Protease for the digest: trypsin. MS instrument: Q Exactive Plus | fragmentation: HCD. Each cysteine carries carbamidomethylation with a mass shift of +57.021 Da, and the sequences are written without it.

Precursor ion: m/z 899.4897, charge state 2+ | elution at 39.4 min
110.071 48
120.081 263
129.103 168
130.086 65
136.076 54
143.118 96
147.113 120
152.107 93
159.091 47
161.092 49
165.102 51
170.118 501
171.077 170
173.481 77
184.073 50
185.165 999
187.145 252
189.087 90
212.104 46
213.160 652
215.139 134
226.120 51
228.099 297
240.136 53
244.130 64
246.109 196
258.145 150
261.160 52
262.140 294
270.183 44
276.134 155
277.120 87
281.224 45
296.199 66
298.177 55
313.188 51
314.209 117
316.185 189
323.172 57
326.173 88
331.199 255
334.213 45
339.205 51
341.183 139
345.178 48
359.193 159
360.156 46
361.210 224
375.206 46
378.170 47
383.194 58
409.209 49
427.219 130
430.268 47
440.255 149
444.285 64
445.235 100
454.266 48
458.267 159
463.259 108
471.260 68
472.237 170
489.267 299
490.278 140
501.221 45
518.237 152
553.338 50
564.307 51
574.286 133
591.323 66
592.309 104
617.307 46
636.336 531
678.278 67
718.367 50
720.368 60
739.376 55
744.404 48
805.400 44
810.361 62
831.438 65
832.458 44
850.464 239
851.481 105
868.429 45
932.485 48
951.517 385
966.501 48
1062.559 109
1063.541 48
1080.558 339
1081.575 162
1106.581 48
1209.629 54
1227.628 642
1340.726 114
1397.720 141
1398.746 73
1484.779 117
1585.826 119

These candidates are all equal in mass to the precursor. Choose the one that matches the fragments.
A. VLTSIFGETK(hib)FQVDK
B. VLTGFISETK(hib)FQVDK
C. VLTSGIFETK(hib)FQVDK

Option C, VLTSGIFETK(hib)FQVDK. Tally of matched b and y ions: 13 for A, 12 for B and 16 for C.

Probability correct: 90%
Labelled peaks: 147.113: y1, 262.140: y2, 361.210: y3, 489.267: y4, 636.336: y5, 850.464: y6, 951.517: y7, 1080.558: y8, 1227.628: y9, 1340.726: y10, 1397.720: y11, 1484.779: y12, 1585.826: y13, 213.160: b2, 314.209: b3, 458.267: b5, 129.103: y1-H2O, 130.086: y1-NH3, 244.130: y2-H2O, 471.260: y4-H2O, 472.237: y4-NH3, 832.458: y6-H2O, 1062.559: y8-H2O, 1063.541: y8-NH3, 1209.629: y9-H2O, 296.199: b3-H2O, 440.255: b5-H2O, 553.338: b6-H2O, 185.165: a2, 430.268: a5, 161.092: int TS-CO, 171.077: int TS-H2O, 187.145: int LT-CO, 189.087: int TS, 215.139: int LT, 228.099: int TSG-H2O, 240.136: int SGI-H2O, 246.109: int TSG, 258.145: int SGI, 261.160: int IF, 276.134: int FQ, 277.120: int FE, 298.177: int TK(hib)-H2O, 316.185: int TK(hib), 359.193: int LTSG, 360.156: int FET-H2O, 375.206: int FQV, 378.170: int FET, 463.259: int TK(hib)F, 120.081: immonium F